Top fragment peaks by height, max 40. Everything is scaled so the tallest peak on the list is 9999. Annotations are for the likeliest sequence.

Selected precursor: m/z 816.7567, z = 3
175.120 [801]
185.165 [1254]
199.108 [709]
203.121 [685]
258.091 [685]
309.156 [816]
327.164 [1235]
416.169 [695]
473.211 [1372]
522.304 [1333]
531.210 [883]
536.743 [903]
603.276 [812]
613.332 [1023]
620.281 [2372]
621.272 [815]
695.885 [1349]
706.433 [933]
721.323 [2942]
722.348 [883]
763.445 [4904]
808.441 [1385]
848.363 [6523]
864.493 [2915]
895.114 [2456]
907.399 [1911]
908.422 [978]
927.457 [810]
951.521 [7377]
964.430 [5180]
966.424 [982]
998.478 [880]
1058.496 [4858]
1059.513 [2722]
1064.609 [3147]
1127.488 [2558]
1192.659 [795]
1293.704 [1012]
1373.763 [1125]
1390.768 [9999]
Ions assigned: y1 at 175.120, y4 at 522.304, y6 at 706.433, y7 at 763.445, y8 at 864.493, y9 at 951.521, y10 at 1064.609, y11 at 1192.659, y12 at 1293.704, y13 at 1390.768, y13²⁺ at 695.885, b5 at 603.276, b7 at 848.363, b8²⁺ at 473.211, b9 at 1058.496, b7-NH3²⁺ at 416.169, b11-NH3²⁺ at 620.281, a2 at 203.121, int PT at 199.108, int PTQ-H2O at 309.156, int PTQ at 327.164
Peptide candidates:
1. MVDKEMNPLPTQLSTGAISFLR, 0.99
Modified residues: none; Elemental formula: C107H178N28O33S2; Theoretical neutral mass: 2447.2553 Da; Precursor error: -2.8 ppm; Cleavages seen: 13 of 21; From protein: Hormonally up-regulated neu tumor-associated kinase (HUNK, P57058); Measured neutral mass: 2447.248 Da

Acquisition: Organism: Homo sapiens. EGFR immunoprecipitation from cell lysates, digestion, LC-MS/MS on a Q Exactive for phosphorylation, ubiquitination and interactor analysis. Conditions of this sample: material: cells; extract: EGFR immunoprecipitate; method: AP-MS, Q Exactive. The sample was digested using trypsin. Method used for fragmentation: HCD.